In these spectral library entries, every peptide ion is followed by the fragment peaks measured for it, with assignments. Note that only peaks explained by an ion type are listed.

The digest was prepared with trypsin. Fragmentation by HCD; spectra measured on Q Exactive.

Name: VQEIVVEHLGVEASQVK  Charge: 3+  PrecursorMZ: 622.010
86.097:100 [imm(L/I)]
101.071:29 [imm(Q)]
102.055:10 [imm(E)]
110.071:32 [imm(H)]
129.102:25 [y1-H2O]
130.086:14 [y1-NH3]
131.082:11 [int AS-CO]
141.066:19 [int AS-H2O]
147.112:26 [y1]
159.076:38 [int AS]
200.139:11 [a2]
211.107:55 [b2-NH3]
213.160:10 [int IV]
215.139:24 [int EI-CO]
216.097:22 [int SQ]
225.123:7 [int EI-H2O]
228.134:98 [b2]
229.118:10 [int VE]
243.133:27 [int EI]
246.181:17 [y2]
258.108:18 [int QE]
267.108:10 [int EH]
300.154:9 [int VEA]
324.191:11 [int EIV-H2O]
342.202:21 [int EIV]
357.176:32 [b3]
366.176:11 [int VEH]
453.234:10 [b4-NH3]
461.270:10 [y4]
465.247:9 [int VVEH]
532.306:13 [y5]
534.294:10 [y10^2]
648.346:11 [y12^2]
661.349:14 [y6]
697.884:11 [y13^2]
698.390:14 [y13^2 isotope]
760.414:8 [y7]
817.440:60 [y8]
930.524:32 [y9]
1067.582:14 [y10]
1196.626:10 [y11]
Match confidence: firm

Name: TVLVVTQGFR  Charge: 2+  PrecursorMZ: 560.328
84.044:13 [imm(Q-NH3)]
86.097:100 [imm(L/I)]
101.071:14 [imm(Q)]
112.087:6 [imm(R-NH3)]
120.080:21 [imm(F)]
173.128:99 [a2]
175.118:27 [y1]
183.112:5 [b2-H2O]
185.164:21 [int VL-CO]
201.122:69 [b2]
213.159:16 [int VL]
314.205:23 [b3]
379.207:5 [y3]
413.273:4 [b4]
507.263:5 [y4]
608.313:20 [y5]
707.380:40 [y6]
806.446:24 [y7]
919.530:25 [y8]
Match confidence: firm

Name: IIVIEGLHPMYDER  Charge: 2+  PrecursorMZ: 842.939
136.076:58 [imm(Y)]
143.117:14 [int GL-CO]
171.113:14 [int GL]
175.119:40 [y1]
185.165:13 [int IV-CO]
199.180:49 [a2]
213.160:8 [int IV]
227.175:75 [b2]
304.161:100 [y2]
326.243:52 [b3]
419.188:7 [y3]
559.251:8 [y9^2]
625.390:19 [b6]
680.320:10 [y11^2]
729.855:18 [y12^2]
810.342:98 [y6]
847.537:7 [a8]
875.537:16 [b8]
947.403:44 [y7]
1117.506:47 [y9]
1246.544:31 [y10]
1359.628:24 [y11]
1381.719:20 [b12]
1458.700:19 [y12]
Match confidence: firm

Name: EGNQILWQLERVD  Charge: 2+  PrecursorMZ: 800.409
159.091:10 [imm(W)]
169.061:10 [b2-H2O]
172.072:10 [int GN]
243.108:17 [int NQ]
243.134:5 [int LE]
283.103:29 [b3-H2O]
300.130:26 [int GNQ]
301.112:10 [b3]
389.214:31 [y3]
399.232:5 [int LER]
411.162:50 [b4-H2O]
429.172:21 [b4]
514.262:6 [a5]
518.257:23 [y4]
524.245:30 [b5-H2O]
525.233:15 [b5-NH3]
542.257:16 [b5]
631.341:31 [y5]
637.331:8 [b6-H2O]
638.317:6 [b6-NH3]
655.342:6 [b6]
741.387:7 [y6-H2O]
742.377:10 [y6-NH3]
759.399:43 [y6]
945.478:87 [y7]
951.474:6 [b8-H2O]
952.461:6 [b8-NH3]
1058.562:100 [y8]
1171.648:23 [y9]
Match confidence: firm